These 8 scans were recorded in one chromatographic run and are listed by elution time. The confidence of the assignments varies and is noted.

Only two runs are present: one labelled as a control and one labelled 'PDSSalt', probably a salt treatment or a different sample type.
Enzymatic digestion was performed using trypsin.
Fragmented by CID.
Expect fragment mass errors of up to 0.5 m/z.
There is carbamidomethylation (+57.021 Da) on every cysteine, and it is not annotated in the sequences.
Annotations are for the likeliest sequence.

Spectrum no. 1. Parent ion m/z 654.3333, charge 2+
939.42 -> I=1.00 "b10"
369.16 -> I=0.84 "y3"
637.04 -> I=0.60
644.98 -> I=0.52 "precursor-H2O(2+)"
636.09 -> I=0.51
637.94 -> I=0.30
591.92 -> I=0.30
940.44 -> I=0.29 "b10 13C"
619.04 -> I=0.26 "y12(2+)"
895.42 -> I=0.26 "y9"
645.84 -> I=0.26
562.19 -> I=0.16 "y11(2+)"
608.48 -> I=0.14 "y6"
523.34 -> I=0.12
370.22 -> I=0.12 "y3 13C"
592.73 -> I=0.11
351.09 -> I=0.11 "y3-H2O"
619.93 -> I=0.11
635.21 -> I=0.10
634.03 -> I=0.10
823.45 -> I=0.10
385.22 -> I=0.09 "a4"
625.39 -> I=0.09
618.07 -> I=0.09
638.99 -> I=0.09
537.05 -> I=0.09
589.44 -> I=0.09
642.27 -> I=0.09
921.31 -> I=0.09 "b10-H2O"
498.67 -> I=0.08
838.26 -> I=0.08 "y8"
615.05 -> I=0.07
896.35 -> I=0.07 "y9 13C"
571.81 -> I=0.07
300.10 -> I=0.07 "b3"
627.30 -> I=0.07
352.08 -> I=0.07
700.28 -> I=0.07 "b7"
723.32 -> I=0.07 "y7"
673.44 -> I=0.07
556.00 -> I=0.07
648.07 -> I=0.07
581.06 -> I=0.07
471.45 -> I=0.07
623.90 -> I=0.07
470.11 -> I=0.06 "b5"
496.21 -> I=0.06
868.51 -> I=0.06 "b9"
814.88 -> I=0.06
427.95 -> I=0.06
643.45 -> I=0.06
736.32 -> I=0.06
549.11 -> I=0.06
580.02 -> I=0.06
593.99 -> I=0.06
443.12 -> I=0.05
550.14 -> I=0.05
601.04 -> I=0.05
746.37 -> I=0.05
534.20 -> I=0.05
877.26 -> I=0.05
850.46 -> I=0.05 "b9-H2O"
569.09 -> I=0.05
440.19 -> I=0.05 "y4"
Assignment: ALDIGDDPAAPPR
Confidence: 0.99
Elemental formula: C56H90N16O20 | Theoretical neutral mass: 1306.6517 Da | Share of listed intensity explained: 48% | Bond coverage: 9 of 12 | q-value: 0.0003

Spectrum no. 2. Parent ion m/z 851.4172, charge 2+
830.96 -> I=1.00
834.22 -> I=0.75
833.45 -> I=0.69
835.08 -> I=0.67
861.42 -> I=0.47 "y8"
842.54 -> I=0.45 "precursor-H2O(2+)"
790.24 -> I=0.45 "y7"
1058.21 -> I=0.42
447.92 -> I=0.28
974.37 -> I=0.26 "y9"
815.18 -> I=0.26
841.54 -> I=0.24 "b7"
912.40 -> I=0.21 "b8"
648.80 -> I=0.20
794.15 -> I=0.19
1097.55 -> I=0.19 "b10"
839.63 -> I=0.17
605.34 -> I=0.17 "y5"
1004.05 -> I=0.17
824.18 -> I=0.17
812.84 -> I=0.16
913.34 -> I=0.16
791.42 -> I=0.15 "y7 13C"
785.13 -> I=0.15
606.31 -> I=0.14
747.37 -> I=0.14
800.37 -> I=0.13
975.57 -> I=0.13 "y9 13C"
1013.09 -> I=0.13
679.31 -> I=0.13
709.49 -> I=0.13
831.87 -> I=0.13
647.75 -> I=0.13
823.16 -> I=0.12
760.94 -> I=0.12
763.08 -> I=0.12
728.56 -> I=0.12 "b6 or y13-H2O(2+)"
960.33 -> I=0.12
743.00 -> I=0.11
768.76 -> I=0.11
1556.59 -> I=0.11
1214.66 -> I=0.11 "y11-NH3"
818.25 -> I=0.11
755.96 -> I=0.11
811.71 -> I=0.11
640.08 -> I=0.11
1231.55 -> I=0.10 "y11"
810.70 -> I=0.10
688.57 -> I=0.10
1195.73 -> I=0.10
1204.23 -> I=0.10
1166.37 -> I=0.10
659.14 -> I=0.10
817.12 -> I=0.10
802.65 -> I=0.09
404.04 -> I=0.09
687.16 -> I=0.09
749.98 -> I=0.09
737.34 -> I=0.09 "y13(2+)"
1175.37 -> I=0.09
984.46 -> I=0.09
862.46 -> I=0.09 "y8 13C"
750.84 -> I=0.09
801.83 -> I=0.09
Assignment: LDLEEQLANASQENK
Confidence: 0.90
Elemental formula: C70H116N20O29 | Theoretical neutral mass: 1700.8217 Da | Share of listed intensity explained: 26% | Bond coverage: 6 of 14 | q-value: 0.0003

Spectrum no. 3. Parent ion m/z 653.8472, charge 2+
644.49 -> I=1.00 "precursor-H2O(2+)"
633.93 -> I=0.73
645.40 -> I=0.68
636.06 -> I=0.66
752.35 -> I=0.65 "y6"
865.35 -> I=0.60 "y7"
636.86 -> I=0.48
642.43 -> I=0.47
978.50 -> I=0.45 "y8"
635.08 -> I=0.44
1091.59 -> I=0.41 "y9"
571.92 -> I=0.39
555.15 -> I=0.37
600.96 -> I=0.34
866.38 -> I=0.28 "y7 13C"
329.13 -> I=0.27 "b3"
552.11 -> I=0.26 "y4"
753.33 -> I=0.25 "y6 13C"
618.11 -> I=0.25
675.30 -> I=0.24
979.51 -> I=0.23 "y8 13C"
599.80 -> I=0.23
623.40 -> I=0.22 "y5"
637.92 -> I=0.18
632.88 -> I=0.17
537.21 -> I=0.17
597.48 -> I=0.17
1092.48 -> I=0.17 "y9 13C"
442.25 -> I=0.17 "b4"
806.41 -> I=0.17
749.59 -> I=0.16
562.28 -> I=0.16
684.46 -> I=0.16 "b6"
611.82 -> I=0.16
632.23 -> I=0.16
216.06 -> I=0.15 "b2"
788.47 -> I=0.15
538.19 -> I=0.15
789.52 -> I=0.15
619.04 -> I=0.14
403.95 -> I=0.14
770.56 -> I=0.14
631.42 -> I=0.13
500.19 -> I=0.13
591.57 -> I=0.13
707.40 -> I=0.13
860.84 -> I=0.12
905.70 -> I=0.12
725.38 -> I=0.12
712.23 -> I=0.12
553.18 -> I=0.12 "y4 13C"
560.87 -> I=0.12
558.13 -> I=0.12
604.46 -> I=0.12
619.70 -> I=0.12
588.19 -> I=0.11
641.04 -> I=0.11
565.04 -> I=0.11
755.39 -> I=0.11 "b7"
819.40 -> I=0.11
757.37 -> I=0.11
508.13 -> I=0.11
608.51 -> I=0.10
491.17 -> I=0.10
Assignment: SQIILEAEEFK
Confidence: 0.99
Elemental formula: C59H95N13O20 | Theoretical neutral mass: 1305.6816 Da | Share of listed intensity explained: 36% | Bond coverage: 6 of 10 | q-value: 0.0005

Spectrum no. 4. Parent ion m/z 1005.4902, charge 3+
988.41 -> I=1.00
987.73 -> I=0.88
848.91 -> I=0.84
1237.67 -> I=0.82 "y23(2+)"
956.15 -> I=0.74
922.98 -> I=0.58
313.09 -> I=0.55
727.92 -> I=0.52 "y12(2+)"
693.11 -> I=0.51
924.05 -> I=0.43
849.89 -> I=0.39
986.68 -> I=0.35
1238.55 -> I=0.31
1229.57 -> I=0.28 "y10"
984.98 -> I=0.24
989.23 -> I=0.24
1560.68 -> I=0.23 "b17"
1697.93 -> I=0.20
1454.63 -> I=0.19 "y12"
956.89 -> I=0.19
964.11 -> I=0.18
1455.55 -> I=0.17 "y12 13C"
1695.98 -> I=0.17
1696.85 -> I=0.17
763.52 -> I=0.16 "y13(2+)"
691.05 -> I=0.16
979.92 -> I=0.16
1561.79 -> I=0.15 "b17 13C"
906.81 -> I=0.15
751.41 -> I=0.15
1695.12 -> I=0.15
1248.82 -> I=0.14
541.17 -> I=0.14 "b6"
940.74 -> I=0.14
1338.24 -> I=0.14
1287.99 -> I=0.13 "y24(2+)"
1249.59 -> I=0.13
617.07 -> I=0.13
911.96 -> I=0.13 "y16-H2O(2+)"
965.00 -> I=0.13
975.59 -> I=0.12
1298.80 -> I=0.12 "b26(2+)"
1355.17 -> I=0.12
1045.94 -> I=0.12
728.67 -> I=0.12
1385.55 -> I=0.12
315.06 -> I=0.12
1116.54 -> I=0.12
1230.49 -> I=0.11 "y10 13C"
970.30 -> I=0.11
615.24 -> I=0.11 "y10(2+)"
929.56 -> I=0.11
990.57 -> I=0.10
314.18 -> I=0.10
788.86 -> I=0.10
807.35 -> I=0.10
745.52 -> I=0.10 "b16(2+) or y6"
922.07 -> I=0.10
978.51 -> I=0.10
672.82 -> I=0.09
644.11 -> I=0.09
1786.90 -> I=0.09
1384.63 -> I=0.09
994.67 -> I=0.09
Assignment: AVAVVTPPAPAAEGEEAPQPEEEQVVDER
Confidence: 0.90
Elemental formula: C129H204N34O49 | Theoretical neutral mass: 3013.4516 Da | Share of listed intensity explained: 22% | Bond coverage: 6 of 28 | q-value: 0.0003

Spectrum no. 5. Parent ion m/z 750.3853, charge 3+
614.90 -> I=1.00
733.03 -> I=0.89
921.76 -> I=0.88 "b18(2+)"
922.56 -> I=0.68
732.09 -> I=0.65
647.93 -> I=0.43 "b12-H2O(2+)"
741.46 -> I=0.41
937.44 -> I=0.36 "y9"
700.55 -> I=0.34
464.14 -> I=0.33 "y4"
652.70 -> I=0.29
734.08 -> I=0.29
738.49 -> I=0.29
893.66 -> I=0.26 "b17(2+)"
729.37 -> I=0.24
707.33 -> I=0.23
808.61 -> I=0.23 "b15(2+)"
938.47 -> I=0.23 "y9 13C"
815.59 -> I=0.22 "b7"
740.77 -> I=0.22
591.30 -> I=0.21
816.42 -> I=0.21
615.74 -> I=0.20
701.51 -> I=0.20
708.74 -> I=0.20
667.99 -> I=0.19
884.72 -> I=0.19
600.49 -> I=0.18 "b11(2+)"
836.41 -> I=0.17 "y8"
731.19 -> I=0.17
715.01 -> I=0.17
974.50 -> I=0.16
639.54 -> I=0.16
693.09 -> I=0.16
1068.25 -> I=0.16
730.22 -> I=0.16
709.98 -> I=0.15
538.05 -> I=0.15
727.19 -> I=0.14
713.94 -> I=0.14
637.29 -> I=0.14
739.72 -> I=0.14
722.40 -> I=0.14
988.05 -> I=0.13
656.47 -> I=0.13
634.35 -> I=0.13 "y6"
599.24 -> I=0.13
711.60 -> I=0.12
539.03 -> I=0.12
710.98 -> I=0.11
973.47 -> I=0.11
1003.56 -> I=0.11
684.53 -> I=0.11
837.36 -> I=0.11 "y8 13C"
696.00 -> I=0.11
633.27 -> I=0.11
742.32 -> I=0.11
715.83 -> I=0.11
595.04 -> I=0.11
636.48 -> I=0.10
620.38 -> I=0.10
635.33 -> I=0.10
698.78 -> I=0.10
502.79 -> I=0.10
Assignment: IQTDKDNGIITITDSGIGMTR
Confidence: 0.99
Elemental formula: C93H161N27O35S | Theoretical neutral mass: 2248.1369 Da | Share of listed intensity explained: 24% | Bond coverage: 7 of 20 | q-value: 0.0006

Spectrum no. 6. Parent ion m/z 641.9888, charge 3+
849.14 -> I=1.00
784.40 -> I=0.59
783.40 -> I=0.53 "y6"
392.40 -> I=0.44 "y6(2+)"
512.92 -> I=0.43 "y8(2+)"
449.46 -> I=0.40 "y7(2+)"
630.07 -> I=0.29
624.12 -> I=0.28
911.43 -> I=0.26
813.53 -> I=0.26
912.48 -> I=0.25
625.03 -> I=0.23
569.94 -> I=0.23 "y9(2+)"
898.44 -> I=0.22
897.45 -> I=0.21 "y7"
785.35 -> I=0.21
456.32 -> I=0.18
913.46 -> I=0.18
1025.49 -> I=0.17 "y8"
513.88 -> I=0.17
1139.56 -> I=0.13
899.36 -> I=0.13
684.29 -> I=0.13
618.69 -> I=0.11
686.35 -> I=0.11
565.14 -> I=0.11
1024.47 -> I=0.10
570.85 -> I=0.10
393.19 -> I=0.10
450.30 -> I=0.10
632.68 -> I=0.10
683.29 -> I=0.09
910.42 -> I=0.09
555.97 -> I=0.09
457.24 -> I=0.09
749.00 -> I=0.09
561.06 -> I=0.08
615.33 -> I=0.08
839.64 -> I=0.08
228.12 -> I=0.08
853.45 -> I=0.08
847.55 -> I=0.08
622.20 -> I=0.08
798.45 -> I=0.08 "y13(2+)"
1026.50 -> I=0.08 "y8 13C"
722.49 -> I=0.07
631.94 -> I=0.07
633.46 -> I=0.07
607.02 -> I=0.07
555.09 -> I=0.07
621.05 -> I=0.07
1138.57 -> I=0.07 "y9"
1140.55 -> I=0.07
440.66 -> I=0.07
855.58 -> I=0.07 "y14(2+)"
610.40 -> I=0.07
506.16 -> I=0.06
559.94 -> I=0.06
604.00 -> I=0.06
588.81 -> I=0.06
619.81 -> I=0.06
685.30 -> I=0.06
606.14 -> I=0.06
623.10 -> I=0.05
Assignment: VDNKLSEIKNTMEQM[Oxidation]K
Confidence: 0.50
Not ruled out: VDNKLSEIKNTM[Oxidation]EQMK (0.50)
Positional isomers that this scan does not fully resolve.

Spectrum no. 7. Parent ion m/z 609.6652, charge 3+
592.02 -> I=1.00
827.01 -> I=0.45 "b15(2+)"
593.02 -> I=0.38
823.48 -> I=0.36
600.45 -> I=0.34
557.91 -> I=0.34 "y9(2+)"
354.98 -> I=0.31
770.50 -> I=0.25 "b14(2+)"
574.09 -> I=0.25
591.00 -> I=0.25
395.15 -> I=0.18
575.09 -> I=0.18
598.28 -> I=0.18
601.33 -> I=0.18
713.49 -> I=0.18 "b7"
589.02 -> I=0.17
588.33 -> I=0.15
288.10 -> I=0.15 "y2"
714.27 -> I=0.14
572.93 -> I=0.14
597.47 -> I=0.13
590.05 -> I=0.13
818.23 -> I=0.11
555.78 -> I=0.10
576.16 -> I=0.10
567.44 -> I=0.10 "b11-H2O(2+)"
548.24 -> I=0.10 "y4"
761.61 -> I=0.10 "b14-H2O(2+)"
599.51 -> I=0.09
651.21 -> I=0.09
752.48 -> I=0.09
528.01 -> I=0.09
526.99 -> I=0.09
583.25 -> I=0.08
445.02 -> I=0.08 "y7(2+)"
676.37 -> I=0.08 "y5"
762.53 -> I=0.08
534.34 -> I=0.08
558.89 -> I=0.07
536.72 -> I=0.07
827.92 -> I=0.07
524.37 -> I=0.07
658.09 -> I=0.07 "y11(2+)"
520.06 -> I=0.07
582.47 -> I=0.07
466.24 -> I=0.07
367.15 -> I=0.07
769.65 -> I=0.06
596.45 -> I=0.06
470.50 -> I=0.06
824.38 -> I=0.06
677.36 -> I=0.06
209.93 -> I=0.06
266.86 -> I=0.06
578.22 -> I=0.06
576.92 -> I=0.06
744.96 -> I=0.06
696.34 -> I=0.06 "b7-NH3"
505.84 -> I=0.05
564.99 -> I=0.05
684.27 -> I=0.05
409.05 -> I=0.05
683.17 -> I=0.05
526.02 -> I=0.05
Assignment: QQAANISPEVIQM[Oxidation]LLR
Confidence: 0.99
Elemental formula: C78H135N23O25S | Theoretical neutral mass: 1825.9720 Da | Share of listed intensity explained: 22% | Bond coverage: 7 of 15 | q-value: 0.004

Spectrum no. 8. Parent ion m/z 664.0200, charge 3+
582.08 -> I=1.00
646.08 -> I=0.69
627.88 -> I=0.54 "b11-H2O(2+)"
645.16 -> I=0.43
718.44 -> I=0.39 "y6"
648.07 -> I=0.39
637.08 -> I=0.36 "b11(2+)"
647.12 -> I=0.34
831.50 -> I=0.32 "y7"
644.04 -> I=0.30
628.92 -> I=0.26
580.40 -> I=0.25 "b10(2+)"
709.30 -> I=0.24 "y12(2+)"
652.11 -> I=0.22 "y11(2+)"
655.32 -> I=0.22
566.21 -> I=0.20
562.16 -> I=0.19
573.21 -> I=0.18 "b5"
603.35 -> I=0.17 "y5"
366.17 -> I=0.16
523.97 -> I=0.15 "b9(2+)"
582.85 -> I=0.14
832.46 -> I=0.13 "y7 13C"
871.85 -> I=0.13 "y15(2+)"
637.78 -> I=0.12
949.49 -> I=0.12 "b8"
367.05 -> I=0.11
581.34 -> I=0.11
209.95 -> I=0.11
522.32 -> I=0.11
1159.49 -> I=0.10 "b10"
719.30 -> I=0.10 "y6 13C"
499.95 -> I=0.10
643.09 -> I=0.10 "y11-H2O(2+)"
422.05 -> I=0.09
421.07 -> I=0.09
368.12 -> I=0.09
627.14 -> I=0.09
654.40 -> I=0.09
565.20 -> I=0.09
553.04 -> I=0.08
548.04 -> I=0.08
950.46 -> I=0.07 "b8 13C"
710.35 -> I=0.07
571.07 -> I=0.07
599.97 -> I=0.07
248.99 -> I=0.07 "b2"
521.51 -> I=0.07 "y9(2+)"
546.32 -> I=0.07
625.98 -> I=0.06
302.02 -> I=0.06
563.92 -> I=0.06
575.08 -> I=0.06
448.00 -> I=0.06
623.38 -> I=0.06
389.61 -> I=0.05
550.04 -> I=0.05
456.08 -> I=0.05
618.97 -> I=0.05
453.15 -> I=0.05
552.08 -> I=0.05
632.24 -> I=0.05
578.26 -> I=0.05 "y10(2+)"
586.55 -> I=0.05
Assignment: FTPNIDFNPLIDPLFAR
Confidence: 0.99
Elemental formula: C95H140N22O25 | Theoretical neutral mass: 1989.0360 Da | Share of listed intensity explained: 36% | Bond coverage: 9 of 16 | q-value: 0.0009